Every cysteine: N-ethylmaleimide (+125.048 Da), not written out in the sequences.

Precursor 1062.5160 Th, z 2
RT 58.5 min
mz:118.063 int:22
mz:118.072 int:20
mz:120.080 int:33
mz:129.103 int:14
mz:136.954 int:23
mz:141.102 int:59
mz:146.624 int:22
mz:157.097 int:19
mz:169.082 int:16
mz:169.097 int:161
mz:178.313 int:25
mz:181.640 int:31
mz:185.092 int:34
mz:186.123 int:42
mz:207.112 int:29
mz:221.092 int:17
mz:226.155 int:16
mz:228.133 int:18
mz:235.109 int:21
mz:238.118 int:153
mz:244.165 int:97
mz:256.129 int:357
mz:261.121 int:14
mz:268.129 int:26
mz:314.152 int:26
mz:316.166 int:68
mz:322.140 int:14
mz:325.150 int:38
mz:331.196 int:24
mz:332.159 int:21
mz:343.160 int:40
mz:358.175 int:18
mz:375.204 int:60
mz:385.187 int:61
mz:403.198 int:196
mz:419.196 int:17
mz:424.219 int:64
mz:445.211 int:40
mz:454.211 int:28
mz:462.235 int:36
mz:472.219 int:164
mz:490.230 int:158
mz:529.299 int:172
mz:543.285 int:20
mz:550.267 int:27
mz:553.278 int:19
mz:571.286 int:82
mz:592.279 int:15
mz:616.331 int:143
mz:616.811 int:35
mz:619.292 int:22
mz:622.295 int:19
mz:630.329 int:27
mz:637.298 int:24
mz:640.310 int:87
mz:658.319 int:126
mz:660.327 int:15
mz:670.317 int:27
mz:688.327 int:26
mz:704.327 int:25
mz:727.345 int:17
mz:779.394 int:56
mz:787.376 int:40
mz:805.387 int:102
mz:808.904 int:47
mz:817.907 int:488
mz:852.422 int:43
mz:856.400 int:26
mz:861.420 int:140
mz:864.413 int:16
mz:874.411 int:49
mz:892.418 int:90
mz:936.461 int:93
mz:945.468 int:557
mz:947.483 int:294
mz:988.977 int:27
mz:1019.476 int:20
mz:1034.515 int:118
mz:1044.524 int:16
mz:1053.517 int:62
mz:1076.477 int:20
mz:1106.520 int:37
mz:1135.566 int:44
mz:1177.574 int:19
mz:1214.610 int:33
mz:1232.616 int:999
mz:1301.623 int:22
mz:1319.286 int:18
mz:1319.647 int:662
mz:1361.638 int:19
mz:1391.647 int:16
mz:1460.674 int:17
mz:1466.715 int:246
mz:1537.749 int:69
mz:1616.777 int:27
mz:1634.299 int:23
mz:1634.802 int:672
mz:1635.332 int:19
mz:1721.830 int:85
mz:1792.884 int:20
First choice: FSPASPAFSPTSPAYSPTSPK - 99%
Chemical formula: C98H142N22O31
Mass error: -1.7 ppm
Share of listed intensity explained: 89%
Observed mass: 2123.017 Da
Order not shown by the fragments: P13-A14, P17-T18, P20-K21
Labelled peaks:
120.080  F immonium
129.103  y1-H2O
141.102  internal PA-CO
157.097  internal SP-CO
169.097  internal PA
185.092  internal SP
207.112  a2
226.155  y2-H2O
235.109  b2
238.118  internal SPA-H2O
244.165  y2
256.129  internal SPA
314.152  b3-H2O
316.166  internal PAF
322.140  internal AYS
331.196  y3
332.159  b3
343.160  internal SPAS
375.204  a4
385.187  b4-H2O
403.198  b4
419.196  internal SPAY
424.219  internal PASPA
462.235  a5
472.219  b5-H2O
490.230  b5
529.299  y5
571.286  internal PASPAF
616.331  y6
616.811  y12 2+
630.329  a7
640.310  b7-H2O
658.319  b7
660.327  y13 2+
779.394  y7
787.376  b8-H2O
805.387  b8
808.904  y16-H2O 2+
817.907  y16 2+
852.422  y17-H2O 2+
861.420  y17 2+
874.411  b9-H2O
892.418  b9
936.461  y19-H2O 2+
945.468  y19 2+
947.483  y9
988.977  y20 2+
1034.515  y10
1053.517  p-H2O 2+
1135.566  y11
1214.610  y12-H2O
1232.616  y12
1319.647  y13
1466.715  y14
1537.749  y15
1634.802  y16
1721.830  y17
1792.884  y18

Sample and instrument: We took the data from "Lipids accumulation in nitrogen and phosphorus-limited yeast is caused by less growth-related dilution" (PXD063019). Species in the dataset: Yarrowia lipolytica and Rhodotorula toruloides. Experimental condition: strain: IFO0880; material: cells; method: label-free data-dependent acquisition, Orbitrap Fusion Lumos. For digestion, trypsin was used. Fragmentation was done with HCD.